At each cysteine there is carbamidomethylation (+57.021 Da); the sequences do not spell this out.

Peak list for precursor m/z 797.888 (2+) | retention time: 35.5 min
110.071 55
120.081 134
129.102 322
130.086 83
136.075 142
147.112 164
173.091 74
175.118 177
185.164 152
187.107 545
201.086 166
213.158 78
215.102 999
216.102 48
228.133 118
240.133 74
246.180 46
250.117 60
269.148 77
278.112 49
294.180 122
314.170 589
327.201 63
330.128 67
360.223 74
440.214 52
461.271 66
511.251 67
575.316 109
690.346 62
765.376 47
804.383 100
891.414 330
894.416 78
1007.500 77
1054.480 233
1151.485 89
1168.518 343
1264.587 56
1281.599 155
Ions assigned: 147.112 = y1+ +K, 246.180 = y2+ +V, 360.223 = y3+ +N, 461.271 = y4+ +T, 575.316 = y5+ +N, 690.346 = y6+ +D, 804.383 = y7+ +N, 891.414 = y8+ +S, 1054.480 = y9+ +Y, 1168.518 = y10+ +N, 1281.599 = y11+ +I, 215.102 = b2+ +DV, 314.170 = b3+ +V, 129.102 = y1-H2O+, 130.086 = y1-NH3+, 1151.485 = y10-NH3+, 1264.587 = y11-NH3+, 187.107 = a2+, 185.164 = internal-VI-CO, 213.158 = internal-VI, 228.133 = internal-IN, 250.117 = internal-NY-CO, 278.112 = internal-NY, 327.201 = internal-VIN, 136.075 = imm Y
Peptide call: DVVINYSNDNTNVK [99%]
PTMs: none
Theoretical neutral mass: 1593.7635 Da
Explained intensity: 79%
Bonds covered: 12 of 13
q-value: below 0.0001
Protein's organism: Phaeodactylum tricornutum
Measured neutral mass: 1593.761 Da
Residues the ladder does not order: D1-V2

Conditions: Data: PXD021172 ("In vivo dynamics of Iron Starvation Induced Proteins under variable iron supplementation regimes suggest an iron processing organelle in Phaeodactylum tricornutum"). The sample was taken from Phaeodactylum tricornutum. The proteins had been digested by trypsin. Measured on Q Exactive Plus.